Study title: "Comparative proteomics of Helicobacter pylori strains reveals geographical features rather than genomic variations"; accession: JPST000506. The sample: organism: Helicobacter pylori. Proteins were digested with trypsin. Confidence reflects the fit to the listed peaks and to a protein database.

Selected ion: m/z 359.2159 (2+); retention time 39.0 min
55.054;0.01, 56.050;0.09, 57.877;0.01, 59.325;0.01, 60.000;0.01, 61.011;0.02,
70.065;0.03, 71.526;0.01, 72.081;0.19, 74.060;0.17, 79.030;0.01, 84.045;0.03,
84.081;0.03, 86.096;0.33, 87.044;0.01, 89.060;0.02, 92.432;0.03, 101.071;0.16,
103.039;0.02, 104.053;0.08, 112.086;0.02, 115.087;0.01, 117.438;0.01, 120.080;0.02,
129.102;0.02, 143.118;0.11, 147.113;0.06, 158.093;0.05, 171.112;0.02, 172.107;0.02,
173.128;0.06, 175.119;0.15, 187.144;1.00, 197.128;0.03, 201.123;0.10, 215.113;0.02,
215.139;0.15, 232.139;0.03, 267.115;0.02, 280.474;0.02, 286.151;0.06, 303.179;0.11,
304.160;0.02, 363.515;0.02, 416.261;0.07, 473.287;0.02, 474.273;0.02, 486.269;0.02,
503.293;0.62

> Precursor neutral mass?
Result 716.417 Da; calc: (m/z − 1.00728) × 2.

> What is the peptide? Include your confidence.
{"TLSLAGR": "98%"}

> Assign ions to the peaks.
- 74.06: a1
- 86.10: immonium L/I
- 112.09: immonium R-NH3
- 158.09: y1-NH3
- 173.13: internal LS-CO
- 175.12: y1
- 187.14: a2
- 197.13: b2-H2O
- 201.12: internal LS
- 215.11: y2-NH3
- 215.14: b2
- 232.14: y2
- 286.15: y3-NH3
- 303.18: y3
- 416.26: y4
- 486.27: y5-NH3
- 503.29: y5

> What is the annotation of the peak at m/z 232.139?
m/z 232.139 = y2; the last 2 residues (GR), charge 1+.